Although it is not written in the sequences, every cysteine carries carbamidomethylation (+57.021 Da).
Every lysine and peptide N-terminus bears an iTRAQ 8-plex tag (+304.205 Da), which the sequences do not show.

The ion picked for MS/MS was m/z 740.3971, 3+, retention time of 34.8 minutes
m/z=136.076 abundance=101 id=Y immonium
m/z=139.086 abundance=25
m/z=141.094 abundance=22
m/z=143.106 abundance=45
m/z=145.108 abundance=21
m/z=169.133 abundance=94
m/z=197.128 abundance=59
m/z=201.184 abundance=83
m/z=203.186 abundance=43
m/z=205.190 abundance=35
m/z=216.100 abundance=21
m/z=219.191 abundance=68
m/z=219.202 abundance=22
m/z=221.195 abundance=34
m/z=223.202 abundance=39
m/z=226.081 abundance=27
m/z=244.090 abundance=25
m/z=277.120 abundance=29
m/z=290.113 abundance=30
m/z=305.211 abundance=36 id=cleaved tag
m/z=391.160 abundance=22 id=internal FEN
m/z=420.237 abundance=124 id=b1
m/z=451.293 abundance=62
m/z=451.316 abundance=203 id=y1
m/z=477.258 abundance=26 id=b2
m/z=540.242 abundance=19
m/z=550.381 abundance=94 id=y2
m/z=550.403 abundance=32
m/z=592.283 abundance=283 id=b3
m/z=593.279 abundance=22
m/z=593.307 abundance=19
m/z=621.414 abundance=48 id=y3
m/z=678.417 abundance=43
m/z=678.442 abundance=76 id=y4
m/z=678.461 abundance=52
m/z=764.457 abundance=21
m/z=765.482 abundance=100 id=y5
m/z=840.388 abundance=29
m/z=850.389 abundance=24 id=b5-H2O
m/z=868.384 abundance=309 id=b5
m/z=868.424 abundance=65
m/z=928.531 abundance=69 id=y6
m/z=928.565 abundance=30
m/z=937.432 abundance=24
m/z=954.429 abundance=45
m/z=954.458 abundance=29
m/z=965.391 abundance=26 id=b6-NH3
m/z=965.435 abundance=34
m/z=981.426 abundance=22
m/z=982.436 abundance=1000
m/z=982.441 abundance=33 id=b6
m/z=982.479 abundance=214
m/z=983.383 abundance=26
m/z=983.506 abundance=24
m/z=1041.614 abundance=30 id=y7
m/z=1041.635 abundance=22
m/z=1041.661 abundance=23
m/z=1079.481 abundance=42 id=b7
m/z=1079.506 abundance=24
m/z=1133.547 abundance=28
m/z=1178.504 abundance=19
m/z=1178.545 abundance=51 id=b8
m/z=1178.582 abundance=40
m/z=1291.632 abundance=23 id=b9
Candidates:
* DGDFENPVLYSGAVK	secure
Elemental formula: C86[13C]14H155N23[15N]2O31
Theoretical neutral mass: 2218.1731 Da
Precursor error: -1.6 ppm
Bonds covered: 13 of 14
Measured neutral mass: 2218.169 Da

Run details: Species sampled: Felis catus. Recorded for this sample: time: 7 days post-infection. The protease used was trypsin. Acquired on TripleTOF 5600.